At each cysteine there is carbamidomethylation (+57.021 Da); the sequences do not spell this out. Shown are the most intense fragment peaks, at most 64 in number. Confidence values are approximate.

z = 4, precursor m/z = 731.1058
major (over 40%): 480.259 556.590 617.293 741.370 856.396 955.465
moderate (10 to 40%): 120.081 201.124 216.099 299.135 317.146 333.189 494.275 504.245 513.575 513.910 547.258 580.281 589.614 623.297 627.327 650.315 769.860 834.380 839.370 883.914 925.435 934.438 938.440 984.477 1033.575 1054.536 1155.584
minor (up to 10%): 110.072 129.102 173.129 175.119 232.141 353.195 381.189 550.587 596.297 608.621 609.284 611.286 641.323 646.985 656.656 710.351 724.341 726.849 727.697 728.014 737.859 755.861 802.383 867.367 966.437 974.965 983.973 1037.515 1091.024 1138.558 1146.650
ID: VGSHLTDKLM[+15.9949]MDGHEVTVVDNFFTGR
Conf.: 0.50
Alternatives: VGSHLTDKLMM[+15.9949]DGHEVTVVDNFFTGR [0.45]
The fragments leave the site open.
Protein: UDP-glucuronic acid decarboxylase 1 (UXS1, Q8NBZ7)
Position in protein: 100-125
Taxon: Homo sapiens
Peaks accounted for (top candidate):
110.07	immonium H
120.08	immonium F
129.10	a2
173.13	internal VT-28
175.12	y1
201.12	internal VT
232.14	y2
333.19	y3
353.20	a4
381.19	b4
480.26	y4
494.28	b5
513.58	b14(3+)
513.91	b14(3+)+i
556.59	b15(3+)
589.61	b16(3+)
608.62	y16(3+)
623.30	b17(3+)
627.33	y5
710.35	b7
724.34	y6-17
726.85	precursor-17(4+)
741.37	y6
769.86	b14(2+)
834.38	b15(2+)
839.37	y7-17
856.40	y7
883.91	b16(2+)
925.44	b17-18(2+)
934.44	b17(2+)
938.44	y8-17
955.47	y8
974.97	b18-18(2+)
983.97	b18(2+)
984.48	b18(2+)+i
1037.52	y9-17
1054.54	y9
1091.02	b20(2+)
1138.56	y10-17
1155.58	y10

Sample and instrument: Taxon: Homo sapiens. Ions fragmented via HCD.